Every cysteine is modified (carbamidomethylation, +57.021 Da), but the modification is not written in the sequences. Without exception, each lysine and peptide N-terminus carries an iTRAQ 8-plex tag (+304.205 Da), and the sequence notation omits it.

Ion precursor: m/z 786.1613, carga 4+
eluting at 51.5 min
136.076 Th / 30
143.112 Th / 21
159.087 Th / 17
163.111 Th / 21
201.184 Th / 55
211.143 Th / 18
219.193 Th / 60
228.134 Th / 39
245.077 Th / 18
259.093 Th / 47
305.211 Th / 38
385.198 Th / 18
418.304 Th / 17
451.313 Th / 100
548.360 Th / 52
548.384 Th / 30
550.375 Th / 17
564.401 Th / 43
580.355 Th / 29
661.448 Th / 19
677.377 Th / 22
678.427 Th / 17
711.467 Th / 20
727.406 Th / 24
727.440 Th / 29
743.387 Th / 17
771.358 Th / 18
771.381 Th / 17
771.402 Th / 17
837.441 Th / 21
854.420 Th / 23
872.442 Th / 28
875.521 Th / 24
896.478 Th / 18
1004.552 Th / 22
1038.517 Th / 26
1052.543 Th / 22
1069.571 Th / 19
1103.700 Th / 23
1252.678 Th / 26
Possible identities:
  FDGFTPSVPTGETLTFADENFIK (90%)
Modifications: only the fixed ones
Elemental formula: C131[13C]14H217N31[15N]2O44
Calculated monoisotopic mass: 3140.6168 Da
Intensity explained: 30%
Bond coverage: 6 of 22
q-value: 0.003
Measured neutral mass: 3140.616 Da
Termini: one end was not made by the enzyme
Interpreted peaks:
136.076 Th / 30 <unknown>
143.112 Th / 21 <unknown>
159.087 Th / 17 <unknown>
163.111 Th / 21 <unknown>
201.184 Th / 55 <unknown>
211.143 Th / 18 <unknown>
219.193 Th / 60 <unknown>
228.134 Th / 39 <unknown>
245.077 Th / 18 <unknown>
259.093 Th / 47 <unknown>
305.211 Th / 38 <whole tag>
385.198 Th / 18 <unknown>
418.304 Th / 17 <unknown>
451.313 Th / 100 <y1>
548.360 Th / 52 <unknown>
548.384 Th / 30 <unknown>
550.375 Th / 17 <unknown>
564.401 Th / 43 <y2>
580.355 Th / 29 <unknown>
661.448 Th / 19 <unknown>
677.377 Th / 22 <unknown>
678.427 Th / 17 <unknown>
711.467 Th / 20 <y3>
727.406 Th / 24 <unknown>
727.440 Th / 29 <unknown>
743.387 Th / 17 <unknown>
771.358 Th / 18 <unknown>
771.381 Th / 17 <unknown>
771.402 Th / 17 <b4>
837.441 Th / 21 <unknown>
854.420 Th / 23 <b5-H2O>
872.442 Th / 28 <b5>
875.521 Th / 24 <unknown>
896.478 Th / 18 <unknown>
1004.552 Th / 22 <unknown>
1038.517 Th / 26 <b7-H2O>
1052.543 Th / 22 <y6-NH3>
1069.571 Th / 19 <y6>
1103.700 Th / 23 <unknown>
1252.678 Th / 26 <unknown>

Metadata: The sample was prepared from Arachis hypogaea. The digestion used trypsin. Spectra from TripleTOF 5600.